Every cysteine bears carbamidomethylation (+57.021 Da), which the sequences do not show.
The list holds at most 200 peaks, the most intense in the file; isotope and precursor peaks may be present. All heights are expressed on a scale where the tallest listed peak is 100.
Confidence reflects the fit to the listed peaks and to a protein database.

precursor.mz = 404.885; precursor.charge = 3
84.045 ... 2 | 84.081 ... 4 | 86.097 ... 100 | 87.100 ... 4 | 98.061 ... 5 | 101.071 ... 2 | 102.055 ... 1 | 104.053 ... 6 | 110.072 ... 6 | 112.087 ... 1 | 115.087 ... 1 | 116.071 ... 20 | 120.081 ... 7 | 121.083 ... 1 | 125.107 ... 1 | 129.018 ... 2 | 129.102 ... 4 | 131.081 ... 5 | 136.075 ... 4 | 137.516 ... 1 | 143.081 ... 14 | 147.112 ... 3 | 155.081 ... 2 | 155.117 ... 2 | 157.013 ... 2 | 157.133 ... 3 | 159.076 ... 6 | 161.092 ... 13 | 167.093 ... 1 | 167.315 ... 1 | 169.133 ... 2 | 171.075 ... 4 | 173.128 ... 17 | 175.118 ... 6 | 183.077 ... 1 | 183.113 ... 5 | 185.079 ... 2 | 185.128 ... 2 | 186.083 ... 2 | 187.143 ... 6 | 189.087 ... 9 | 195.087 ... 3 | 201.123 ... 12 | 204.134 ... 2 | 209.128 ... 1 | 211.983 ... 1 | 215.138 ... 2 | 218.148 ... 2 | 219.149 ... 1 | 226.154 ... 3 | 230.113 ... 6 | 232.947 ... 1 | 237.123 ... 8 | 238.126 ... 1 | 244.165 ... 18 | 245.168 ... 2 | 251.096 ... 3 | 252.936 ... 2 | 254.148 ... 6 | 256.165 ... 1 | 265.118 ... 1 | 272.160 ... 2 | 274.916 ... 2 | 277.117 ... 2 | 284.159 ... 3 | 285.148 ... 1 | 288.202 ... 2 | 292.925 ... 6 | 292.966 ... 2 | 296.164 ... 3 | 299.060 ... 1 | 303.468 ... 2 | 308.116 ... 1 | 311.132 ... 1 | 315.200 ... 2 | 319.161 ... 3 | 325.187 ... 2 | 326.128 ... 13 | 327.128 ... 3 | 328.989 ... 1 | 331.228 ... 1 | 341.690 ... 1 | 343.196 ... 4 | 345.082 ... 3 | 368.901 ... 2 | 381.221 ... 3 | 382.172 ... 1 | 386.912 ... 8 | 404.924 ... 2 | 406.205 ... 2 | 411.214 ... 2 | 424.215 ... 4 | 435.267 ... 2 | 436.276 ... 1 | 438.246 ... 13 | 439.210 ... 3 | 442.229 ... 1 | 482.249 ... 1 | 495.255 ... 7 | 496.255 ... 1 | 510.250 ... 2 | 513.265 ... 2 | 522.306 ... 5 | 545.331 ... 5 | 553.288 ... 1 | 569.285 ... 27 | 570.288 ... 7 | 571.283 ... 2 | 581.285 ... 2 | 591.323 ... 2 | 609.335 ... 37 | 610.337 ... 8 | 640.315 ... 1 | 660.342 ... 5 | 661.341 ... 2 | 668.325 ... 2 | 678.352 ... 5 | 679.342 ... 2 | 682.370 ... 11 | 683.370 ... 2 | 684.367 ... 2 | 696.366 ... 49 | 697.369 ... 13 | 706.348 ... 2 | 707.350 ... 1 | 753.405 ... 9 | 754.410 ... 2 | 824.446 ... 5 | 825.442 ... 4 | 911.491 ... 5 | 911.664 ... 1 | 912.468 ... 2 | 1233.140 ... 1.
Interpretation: STLSAAIMGHPK (very strong, 99%)
Modifications: none; Formula: C52H89N15O16S; Calculated monoisotopic mass: 1211.6332 Da; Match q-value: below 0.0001; From protein: YurY (BATR1942_14270, A0ABN3ZCF9); Order not fixed by the main ion series: S1-T2
Peaks accounted for: 147.112 -> y1, 244.165 -> y2, 381.221 -> y3, 438.246 -> y4, 569.285 -> y5, 285.148 -> y5(2+), 682.370 -> y6, 341.690 -> y6(2+), 753.405 -> y7, 824.446 -> y8, 911.491 -> y9, 189.087 -> b2, 129.102 -> y1-18, 226.154 -> y2-18, 171.075 -> b2-18, 284.159 -> b3-18, 442.229 -> b5-18, 513.265 -> b6-18, 161.092 -> a2, 230.113 -> SAA internal, 254.148 -> LSA-18 internal, 256.165 -> AAI internal, 272.160 -> LSA internal, 326.128 -> MGH internal, 343.196 -> LSAA internal, 439.210 -> IMGH internal, 84.081 -> Imm-K-17, 86.097 -> Imm-L/I, 104.053 -> Imm-M, 110.072 -> Imm-H, 87.100 -> Imm-L/I+i, 245.168 -> y2+i, 327.128 -> MGH internal+i, 570.288 -> y5+i, 683.370 -> y6+i, 754.410 -> y7+i, 825.442 -> y8+i

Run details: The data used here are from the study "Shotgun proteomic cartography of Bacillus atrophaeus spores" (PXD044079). The sample under study is from Bacillus atrophaeus ATCC 9372. Conditions of this sample: strain: ATCC 9372; material: spores; extract: SDS-PAGE single band, trypsin digest. Enzyme used for proteolysis: trypsin. Acquisition instrument: Q Exactive HF.